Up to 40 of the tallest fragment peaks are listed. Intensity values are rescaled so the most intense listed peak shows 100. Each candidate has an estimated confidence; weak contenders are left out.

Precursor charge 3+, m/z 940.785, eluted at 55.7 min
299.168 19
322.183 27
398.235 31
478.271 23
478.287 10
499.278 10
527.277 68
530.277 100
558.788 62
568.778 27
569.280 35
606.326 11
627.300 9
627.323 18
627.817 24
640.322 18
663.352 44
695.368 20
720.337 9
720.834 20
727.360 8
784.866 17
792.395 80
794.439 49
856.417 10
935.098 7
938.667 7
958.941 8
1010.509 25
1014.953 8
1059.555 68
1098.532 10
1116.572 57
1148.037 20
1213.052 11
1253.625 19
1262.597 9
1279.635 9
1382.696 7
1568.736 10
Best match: (+57.02)-LQVEPAVDTSGVQC(+57.02)YGPGIEGQGVFR, probability 0.75
Neutral mass: 2819.333 Da
Fragment annotation:
b2	299.168
y2	322.183
b3	398.235
y4	478.271
b4	527.277
y10^2+	530.277
y11^2+	558.788
y5	606.326
y12^2+	640.322
y6	663.352
b6	695.368
y13^2+	720.337
y7	792.395
b7	794.439
parent-17^3+	935.098
b9	1010.509
y10	1059.555
y11	1116.572
b12	1253.625
y12-17	1262.597
y12	1279.635

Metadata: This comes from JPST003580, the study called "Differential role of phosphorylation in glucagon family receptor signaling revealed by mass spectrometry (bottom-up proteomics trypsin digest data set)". The sample derives from Homo sapiens. Experimental condition: strain: FreeStyle 293-F; material: cells; treatment: vehicle (DMSO); time: 10 min. Protein digestion was performed with trypsin.